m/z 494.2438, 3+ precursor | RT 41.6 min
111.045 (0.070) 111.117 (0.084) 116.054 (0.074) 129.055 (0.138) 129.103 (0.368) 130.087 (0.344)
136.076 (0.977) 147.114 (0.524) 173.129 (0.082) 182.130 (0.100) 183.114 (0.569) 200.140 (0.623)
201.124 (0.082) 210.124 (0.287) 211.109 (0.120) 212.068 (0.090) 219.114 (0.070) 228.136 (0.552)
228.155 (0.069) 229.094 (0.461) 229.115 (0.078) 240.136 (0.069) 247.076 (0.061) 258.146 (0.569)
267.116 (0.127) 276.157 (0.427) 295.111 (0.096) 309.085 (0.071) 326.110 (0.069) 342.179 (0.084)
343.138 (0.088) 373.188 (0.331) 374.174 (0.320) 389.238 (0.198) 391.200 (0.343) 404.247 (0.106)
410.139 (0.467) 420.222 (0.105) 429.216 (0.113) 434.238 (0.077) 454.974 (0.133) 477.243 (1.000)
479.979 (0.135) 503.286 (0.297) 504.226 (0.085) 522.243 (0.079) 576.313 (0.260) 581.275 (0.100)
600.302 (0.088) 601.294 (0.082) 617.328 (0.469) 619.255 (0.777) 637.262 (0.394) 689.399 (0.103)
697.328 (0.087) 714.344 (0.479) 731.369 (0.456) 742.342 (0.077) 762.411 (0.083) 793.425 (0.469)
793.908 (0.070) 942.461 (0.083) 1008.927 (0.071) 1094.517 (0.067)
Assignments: 147.114 is y1 +K, 276.157 is y2 +E, 389.238 is y3 +I, 503.286 is y4 +N, 617.328 is y5 +N, 731.369 is y6 +N, 228.136 is b2 +QV, 391.200 is b3 +Y, 522.243 is b4 +M, 637.262 is b5 +D, 129.103 is y1-H2O, 130.087 is y1-NH3, 258.146 is y2-H2O, 600.302 is y5-NH3, 714.344 is y6-NH3, 942.461 is y8-NH3, 210.124 is b2-H2O, 211.109 is b2-NH3, 373.188 is b3-H2O, 374.174 is b3-NH3, 504.226 is b4-H2O, 619.255 is b5-H2O, 200.140 is a2, 229.094 is int. NN, 247.076 is int. MD, 267.116 is int. YM-CO, 295.111 is int. YM, 342.179 is int. LNN, 343.138 is int. NNN, 410.139 is int. YMD, 136.076 is immonium Y
ID: QVYMDLNNNIEK
ID confidence: 99%
PTMs: none; Elemental formula: C63H101N17O22S; Backbone bonds with an ion: 10 of 11; From protein: Synaptonemal complex protein 1 (SYCP1, Q15431); Species: Homo sapiens; Measured neutral mass: 1479.710 Da; Order not shown by the fragments: Q1-V2

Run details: The analysed material came from Homo sapiens. Digested with trypsin. Method used for fragmentation: HCD.